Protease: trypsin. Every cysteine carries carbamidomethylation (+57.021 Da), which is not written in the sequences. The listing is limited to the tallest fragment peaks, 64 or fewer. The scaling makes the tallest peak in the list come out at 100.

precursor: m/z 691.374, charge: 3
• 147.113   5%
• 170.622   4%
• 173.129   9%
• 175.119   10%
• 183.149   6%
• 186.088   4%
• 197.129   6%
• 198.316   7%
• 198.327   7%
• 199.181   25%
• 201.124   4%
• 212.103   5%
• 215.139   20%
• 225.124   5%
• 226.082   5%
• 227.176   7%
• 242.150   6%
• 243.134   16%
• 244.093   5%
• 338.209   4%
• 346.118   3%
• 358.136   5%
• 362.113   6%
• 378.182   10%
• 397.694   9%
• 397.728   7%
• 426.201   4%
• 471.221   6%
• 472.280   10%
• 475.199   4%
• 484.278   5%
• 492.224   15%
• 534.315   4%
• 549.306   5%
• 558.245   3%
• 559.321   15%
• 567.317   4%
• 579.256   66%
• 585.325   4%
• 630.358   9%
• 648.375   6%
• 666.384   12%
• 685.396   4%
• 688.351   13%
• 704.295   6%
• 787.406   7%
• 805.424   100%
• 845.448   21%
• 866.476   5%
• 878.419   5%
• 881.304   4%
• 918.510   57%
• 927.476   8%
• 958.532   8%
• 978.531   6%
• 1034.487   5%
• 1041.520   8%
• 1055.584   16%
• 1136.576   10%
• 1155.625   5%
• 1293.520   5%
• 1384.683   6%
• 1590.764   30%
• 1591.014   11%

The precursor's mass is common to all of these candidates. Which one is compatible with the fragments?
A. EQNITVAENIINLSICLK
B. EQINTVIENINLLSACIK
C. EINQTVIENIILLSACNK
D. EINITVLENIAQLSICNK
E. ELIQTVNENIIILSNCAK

Choice E, ELIQTVNENIIILSNCAK.

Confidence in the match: almost certain
Peak annotations: 147.11 (y1), 378.18 (y3), 492.22 (y4), 579.26 (y5), 805.42 (y7), 918.51 (y8), 243.13 (b2), 484.28 (b4), 585.33 (b5), 927.48 (b8), 1041.52 (b9), 201.12 (y2-NH3), 475.20 (y4-NH3), 787.41 (y7-H2O), 225.12 (b2-H2O), 338.21 (b3-H2O), 567.32 (b5-H2O), 666.38 (b6-H2O), 215.14 (a2), 199.18 (internal LI-CO), 226.08 (internal NE-H2O), 227.18 (internal LI), 242.15 (internal IQ), 244.09 (internal NE), 346.12 (internal NCA), 358.14 (internal NEN), 362.11 (internal SNC), 471.22 (internal NENI)
Likely interfering peptide: INDTMEILSPLSQASLSPR, 3+, precursor 691.36. Ions: 175.12 (y1), 559.32 (y5), 630.36 (y6), 704.30 (b6), 845.45 (y8), 958.53 (y9), 1055.58 (y10)